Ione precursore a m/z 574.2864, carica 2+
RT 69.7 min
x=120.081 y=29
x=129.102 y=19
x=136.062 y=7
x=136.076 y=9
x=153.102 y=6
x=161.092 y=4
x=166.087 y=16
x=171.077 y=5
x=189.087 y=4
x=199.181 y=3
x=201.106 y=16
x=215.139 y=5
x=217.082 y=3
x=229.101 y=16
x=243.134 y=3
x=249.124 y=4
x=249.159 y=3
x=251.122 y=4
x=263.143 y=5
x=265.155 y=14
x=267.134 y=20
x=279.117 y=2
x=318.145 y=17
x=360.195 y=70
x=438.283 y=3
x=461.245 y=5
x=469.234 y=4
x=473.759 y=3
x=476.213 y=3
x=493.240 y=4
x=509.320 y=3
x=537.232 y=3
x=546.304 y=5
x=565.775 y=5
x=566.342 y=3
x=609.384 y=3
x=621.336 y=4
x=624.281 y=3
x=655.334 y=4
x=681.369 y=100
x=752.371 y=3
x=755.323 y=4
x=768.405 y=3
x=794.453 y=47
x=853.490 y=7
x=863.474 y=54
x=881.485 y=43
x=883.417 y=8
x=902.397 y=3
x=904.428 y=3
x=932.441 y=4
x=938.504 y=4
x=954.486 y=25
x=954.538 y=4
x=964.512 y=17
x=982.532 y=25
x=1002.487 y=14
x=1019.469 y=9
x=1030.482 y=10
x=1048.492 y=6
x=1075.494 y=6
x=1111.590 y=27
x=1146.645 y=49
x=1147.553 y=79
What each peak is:
265.155: y2 +FV
655.334: y5 +KMM
932.441: y7 +NY
1019.469: y8 +S
493.240: b4
621.336: b5 +K
752.371: b6 +M
883.417: b7 +M
1030.482: b8 +F
476.213: b4-NH3
1002.487: a8
565.775: parent-NH3++
120.081: immonium F
136.076: immonium Y
Best match: KSNYKMMFV
ID confidence: good
Modified residues: none; Formula: C52H82N12O13S2; Precursor mass error: +1.5 ppm; Intensity explained: 14%; Backbone bonds with an ion: 7 of 8; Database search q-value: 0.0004; Protein: Small acidic protein (SMAP, O00193); Protein positions: 170-178; Neutral mass: 1146.558 Da
Apparently also in the isolation window: RPIAAGDISTF, 2+, precursor 574.31. Ions: y1 166.087, y2 267.134, b4 438.283, b5 509.320, b6 566.342, b7 681.369, b8 794.453, b9 881.485, b10 982.532

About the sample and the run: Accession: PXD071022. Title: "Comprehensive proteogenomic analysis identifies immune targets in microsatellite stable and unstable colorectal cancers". Source species: Homo sapiens. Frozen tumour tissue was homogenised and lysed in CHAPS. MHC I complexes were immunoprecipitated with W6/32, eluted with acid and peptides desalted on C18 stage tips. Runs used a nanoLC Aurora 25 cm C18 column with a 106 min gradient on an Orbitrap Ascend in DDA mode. The sample: material: primary tumor tissue (colon); clinical group: colorectal adenocarcinoma; extract: HLA class I peptides (W6/32 immunoprecipitation). No protease digestion was performed before the peptides were measured. MS instrument: Orbitrap Ascend.